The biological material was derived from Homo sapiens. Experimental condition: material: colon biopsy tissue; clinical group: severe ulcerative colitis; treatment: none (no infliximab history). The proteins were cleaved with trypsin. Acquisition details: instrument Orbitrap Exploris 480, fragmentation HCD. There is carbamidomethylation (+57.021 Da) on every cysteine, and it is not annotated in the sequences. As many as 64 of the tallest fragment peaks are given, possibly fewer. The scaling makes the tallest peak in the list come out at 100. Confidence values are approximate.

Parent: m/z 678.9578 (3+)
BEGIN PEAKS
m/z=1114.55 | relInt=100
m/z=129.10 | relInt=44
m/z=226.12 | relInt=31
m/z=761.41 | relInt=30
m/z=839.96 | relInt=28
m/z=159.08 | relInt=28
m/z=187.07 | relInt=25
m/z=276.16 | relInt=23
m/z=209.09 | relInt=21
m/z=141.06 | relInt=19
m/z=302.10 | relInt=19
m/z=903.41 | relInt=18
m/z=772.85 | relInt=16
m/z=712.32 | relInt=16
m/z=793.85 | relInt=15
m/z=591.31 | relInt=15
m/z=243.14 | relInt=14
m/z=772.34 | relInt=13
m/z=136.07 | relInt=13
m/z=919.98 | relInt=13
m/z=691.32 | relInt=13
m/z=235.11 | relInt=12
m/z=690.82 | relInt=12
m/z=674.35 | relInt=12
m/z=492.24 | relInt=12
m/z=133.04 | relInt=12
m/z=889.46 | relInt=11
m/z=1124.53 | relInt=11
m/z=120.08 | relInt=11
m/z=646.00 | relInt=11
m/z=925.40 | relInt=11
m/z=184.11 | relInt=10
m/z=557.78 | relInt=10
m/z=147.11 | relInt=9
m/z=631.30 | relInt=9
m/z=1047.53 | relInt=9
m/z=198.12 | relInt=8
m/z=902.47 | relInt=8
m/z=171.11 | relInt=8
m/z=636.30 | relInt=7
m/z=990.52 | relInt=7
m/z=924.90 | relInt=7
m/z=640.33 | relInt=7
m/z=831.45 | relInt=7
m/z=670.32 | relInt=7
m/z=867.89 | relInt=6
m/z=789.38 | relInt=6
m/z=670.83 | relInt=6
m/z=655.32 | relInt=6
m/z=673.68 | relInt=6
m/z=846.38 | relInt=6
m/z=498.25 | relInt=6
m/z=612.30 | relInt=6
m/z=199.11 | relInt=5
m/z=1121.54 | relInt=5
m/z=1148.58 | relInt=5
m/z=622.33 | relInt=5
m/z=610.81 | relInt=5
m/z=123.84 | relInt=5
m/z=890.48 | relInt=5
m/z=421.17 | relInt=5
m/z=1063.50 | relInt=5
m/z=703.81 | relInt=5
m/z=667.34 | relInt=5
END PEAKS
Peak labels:
* 129.10 = y1-H2O
* 159.08 = a2
* 187.07 = b2
* 302.10 = b3
* 712.32 = y11++
* 793.85 = y12++
* 136.07 = Imm-Y
* 133.04 = Imm-C(cam)
* 120.08 = Imm-F
* 925.40 = y14++ isotope
* 147.11 = y1
* 924.90 = y14++
* 1063.50 = y8
* 703.81 = y11-NH3++
Sequence: GEDFYCVTCHETK[Carbamyl]FAK (prob. 0.30)
Observed mass: 2033.852 Da